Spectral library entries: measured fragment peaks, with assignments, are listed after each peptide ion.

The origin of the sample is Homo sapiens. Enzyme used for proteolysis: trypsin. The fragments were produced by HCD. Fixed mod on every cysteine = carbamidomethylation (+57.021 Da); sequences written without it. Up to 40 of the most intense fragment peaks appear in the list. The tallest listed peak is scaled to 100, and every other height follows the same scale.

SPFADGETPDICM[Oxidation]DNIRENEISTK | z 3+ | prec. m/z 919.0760
- 120.0806(100) [immonium F]
- 185.0919(84) [b2]
- 332.1599(80) [b3]
- 157.0971(79) [a2]
- 335.1923(64) [y3]
- 975.9481(43) [y16²⁺]
- 943.9482(40) [y16-CH4SO²⁺]
- 403.1965(39) [b4]
- 217.1337(31) [internal PF-CO]
- 248.1601(31) [y2]
- 518.2234(28) [b5]
- 314.1494(28) [b3-H2O]
- 245.1284(28) [internal PF]
- 1177.0134(27) [y20²⁺]
- 147.1128(25) [y1]
- 1026.4684(24) [y17²⁺]
- 129.1021(23) [y1-H2O]
- 1088.0063(21)
- 1119.5031(20) [y19²⁺]
- 994.4667(20) [y17-CH4SO²⁺]
- 213.0866(20) [internal PD]
- 448.2747(19) [y4]
- 316.1656(18) [internal PFA]
- 431.1925(18) [internal PFAD]
- 1203.6345(17) [y10]
- 1212.5355(17) [y21²⁺]
- 1181.0416(16)
- 334.1399(16) [internal FAD]
- 1145.0074(16)
- 1886.8842(13) [y16-CH4SO]
- 326.1721(12) [internal PDI]
- 1286.0439(12)
- 1561.6893(12)
- 869.8985(12)
- 1120.4879(12)
- 944.9393(12)
- 704.2845(11) [b7]
- 837.9019(11)
- 1401.6661(11)
ID confidence: 0.98

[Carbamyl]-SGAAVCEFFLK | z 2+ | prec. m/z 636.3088
- 843.4053(100) [y6]
- 259.1033(92) [b3]
- 942.4711(66) [y7]
- 330.1404(59) [b4]
- 1013.5115(59) [y8]
- 170.0555(48) [b2-H2O]
- 821.4691(32)
- 708.3906(30)
- 860.4504(28)
- 188.0662(26) [b2]
- 800.4581(26)
- 231.1086(24) [a3]
- 437.1482(23) [internal CEF]
- 560.5084(23)
- 216.0978(23)
- 1000.5793(22)
- 407.2648(20) [y3]
- 173.0556(20)
- 297.1549(19)
- 554.3372(19) [y4]
- 707.3875(19)
- 683.3772(18) [y5]
- 276.1329(18)
- 845.4283(18)
- 147.1125(17) [y1]
- 175.1185(16)
- 260.1954(16) [y2]
- 646.3189(15)
- 747.3655(15)
- 820.4641(15)
- 145.0605(14)
- 987.5160(13)
- 287.1336(13)
- 915.5150(12)
- 913.5330(12)
- 254.1482(11)
- 432.2546(11)
- 731.4003(11)
- 709.3820(11)
- 560.3137(11)
ID confidence: 0.99

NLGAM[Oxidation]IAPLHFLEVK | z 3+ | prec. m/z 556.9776
- 200.1391(100) [a2]
- 593.3112(57)
- 120.0809(57) [immonium F]
- 982.5707(50) [y8]
- 228.1339(29) [b2]
- 276.1010(24) [internal GAM[Oxidation]]
- 246.1803(21) [y2]
- 133.0433(21)
- 1053.6104(20) [y9]
- 147.1128(19) [y1]
- 183.1157(15)
- 123.0806(14)
- 129.1020(13) [y1-H2O]
- 183.1012(12)
- 169.0857(12)
- 155.1179(12)
- 753.3395(12)
- 491.7896(12) [y8²⁺]
- 721.3943(11) [y13²⁺]
- 294.1811(10)
- 389.1861(10) [internal LGAM[Oxidation]]
- 270.1435(9)
- 279.1592(9)
- 851.4685(9)
- 635.3760(9) [y5]
- 332.1614(9) [internal AM[Oxidation]I]
- 133.0859(8)
- 527.8073(8)
- 136.0757(8)
- 263.1267(6)
- 689.3937(5) [y13-CH4SO²⁺]
- 503.2333(5) [b5]
- 175.1184(5)
- 1063.5964(5)
- 657.3676(5) [y11²⁺]
- 362.1170(5)
- 185.1646(5)
- 527.3091(5) [y9²⁺]
- 783.4416(5)
- 772.4378(4) [y6]
ID confidence: 0.99